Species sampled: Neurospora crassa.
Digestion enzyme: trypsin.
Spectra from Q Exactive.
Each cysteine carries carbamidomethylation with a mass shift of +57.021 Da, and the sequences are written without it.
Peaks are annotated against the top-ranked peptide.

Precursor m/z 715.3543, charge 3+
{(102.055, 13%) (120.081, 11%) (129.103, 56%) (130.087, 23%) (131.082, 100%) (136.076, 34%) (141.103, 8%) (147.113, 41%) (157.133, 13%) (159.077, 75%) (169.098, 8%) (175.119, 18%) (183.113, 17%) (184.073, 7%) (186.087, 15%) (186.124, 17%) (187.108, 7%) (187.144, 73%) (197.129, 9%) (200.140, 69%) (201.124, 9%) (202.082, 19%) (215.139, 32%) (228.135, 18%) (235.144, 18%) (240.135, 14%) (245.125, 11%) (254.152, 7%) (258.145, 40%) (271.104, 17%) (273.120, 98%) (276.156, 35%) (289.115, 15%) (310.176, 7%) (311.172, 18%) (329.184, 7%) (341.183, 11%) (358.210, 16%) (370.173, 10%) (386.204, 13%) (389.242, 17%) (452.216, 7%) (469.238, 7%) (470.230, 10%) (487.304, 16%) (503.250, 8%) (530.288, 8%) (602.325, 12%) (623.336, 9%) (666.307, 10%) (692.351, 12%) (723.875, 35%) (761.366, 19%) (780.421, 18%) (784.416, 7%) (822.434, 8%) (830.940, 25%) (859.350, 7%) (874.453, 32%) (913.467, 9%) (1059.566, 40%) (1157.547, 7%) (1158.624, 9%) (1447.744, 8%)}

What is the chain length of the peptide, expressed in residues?
The peptide has 20 residues.

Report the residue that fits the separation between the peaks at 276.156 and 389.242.
The spacing comes out at 113.086. That corresponds to leucine or isoleucine (L/I), residue mass 113.084.

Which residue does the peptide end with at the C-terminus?
K, that is, lysine.

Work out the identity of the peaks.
{"102.055": "Imm-E", "129.103": "y1-H2O+", "130.087": "y1-NH3+", "131.082": "a2+", "147.113": "y1+", "159.077": "b2+", "169.098": "int(SV-H2O)", "183.113": "int(IS-H2O)", "184.073": "int(SN-H2O)", "186.087": "int(AN)", "186.124": "int(GK)", "187.108": "int(SV)", "187.144": "int(IT-CO)", "197.129": "int(IT-H2O)", "200.140": "int(NI-CO)", "201.124": "int(IS)", "202.082": "int(SN)", "215.139": "int(IT)", "228.135": "int(NI)", "245.125": "a3+", "258.145": "y2-H2O+", "271.104": "int(SNS-H2O)", "273.120": "b3+", "276.156": "y2+", "289.115": "int(SNS)", "311.172": "int(NIT-H2O)", "329.184": "int(NIT)", "358.210": "a4+", "386.204": "b4+", "389.242": "y3+", "469.238": "b5-H2O+", "470.230": "b5-NH3+", "530.288": "y10-H3PO4++", "623.336": "y12-H3PO4++", "692.351": "y6+", "723.875": "y14-H3PO4++", "761.366": "y7-H3PO4+", "780.421": "y15-H3PO4++", "830.940": "y16-H3PO4++", "859.350": "y7+", "874.453": "y8-H3PO4+", "1059.566": "y10-H3PO4+", "1157.547": "y10+"}

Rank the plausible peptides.
SANITISNSVGKLS(+79.97)SSEIEK
Confidence: high
Not ruled out: none close

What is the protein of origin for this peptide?
non-chaperonin molecular chaperone ATPase (hsp70-2, Q7RW06), residues 474 to 493.

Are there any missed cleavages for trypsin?
missed=1; after K12.

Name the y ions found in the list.
y1, y2, y3, y6, y7 and y10.